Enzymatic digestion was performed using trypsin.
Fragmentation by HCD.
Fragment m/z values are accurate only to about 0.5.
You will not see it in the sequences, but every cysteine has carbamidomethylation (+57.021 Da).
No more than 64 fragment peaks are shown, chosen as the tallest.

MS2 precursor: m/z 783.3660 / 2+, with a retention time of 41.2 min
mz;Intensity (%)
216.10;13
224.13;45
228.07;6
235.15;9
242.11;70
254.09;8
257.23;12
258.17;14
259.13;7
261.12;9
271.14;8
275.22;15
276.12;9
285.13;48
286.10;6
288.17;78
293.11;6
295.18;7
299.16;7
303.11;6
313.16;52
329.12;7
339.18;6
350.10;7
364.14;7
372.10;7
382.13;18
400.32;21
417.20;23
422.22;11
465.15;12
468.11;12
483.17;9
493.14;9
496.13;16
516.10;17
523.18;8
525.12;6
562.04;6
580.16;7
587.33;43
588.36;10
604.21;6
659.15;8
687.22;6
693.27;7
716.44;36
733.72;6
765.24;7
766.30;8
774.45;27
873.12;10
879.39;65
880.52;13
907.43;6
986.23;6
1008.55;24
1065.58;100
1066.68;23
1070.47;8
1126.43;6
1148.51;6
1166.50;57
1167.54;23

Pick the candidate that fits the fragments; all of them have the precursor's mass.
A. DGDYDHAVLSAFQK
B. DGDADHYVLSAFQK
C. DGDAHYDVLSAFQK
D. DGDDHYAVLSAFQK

Answer C: DGDAHYDVLSAFQK.

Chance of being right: 99%
Peaks accounted for:
ion	m/z
y2	275.22
y3	422.22
y4	493.14
y6	693.27
y8	907.43
y9	1070.47
b3	288.17
b5	496.13
b6	659.15
y2-H2O	257.23
y2-NH3	258.17
b11-H2O	1126.43
a5	468.11